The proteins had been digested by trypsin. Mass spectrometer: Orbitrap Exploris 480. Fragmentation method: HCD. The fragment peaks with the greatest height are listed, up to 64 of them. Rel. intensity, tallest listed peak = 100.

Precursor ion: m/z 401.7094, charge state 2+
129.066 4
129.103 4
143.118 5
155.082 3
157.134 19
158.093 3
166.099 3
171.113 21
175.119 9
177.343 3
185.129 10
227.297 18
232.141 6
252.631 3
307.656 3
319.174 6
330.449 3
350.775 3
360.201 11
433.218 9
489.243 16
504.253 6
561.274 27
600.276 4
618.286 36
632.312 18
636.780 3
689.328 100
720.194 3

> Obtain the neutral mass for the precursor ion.
801.404 Da, calculated as (m/z − 1.00728) × 2.

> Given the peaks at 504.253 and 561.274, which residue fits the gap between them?
A gap of 57.021 fits glycine (G), residue mass 57.021.

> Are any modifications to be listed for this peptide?
Negative.

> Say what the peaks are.
y8 = 689.328 | y6 = 561.274 | b2 = 171.113 | y7 = 632.312 | y4 = 433.218 | y1 = 175.119 | y3 = 319.174 | y5 = 504.253 | y2 = 232.141 | a2 = 143.118 | internal GA = 129.066 | y5(2+) = 252.631 | y7-H2O(2+) = 307.656 | y1-NH3 = 158.093

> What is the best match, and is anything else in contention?
LGAGANSGR
How sure: 90%